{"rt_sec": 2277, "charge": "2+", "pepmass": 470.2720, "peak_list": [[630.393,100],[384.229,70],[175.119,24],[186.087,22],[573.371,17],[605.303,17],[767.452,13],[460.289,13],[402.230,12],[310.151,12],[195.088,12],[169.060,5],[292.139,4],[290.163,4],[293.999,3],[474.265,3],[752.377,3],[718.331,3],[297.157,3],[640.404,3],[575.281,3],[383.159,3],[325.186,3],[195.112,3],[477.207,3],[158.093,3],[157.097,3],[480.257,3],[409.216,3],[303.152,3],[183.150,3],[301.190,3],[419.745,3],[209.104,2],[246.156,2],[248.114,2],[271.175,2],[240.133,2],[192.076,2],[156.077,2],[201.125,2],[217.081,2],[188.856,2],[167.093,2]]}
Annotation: 175.119 y1 +R, 460.289 y4 +TAI, 573.371 y5 +L, 630.393 y6 +G, 767.452 y7 +H, 384.229 y7 2+, 419.745 y8 2+ +A, 310.151 b3 +TAH, 480.257 b5 +GL, 158.093 y1-NH3, 271.175 y2-NH3, 292.139 b3-H2O, 167.093 int. HG-CO, 195.088 int. HG, 209.104 int. AH, 409.216 int. HGLT
Top candidate: TAHGLTAIR (confidence 99%)
Precursor error: -0.3 ppm
Taxon: Pseudomonas aeruginosa

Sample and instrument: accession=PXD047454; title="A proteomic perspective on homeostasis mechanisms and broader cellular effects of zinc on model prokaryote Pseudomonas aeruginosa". The sample under study is from Pseudomonas aeruginosa PAO1. Digestion of the proteins employed trypsin. Instrument = Q Exactive.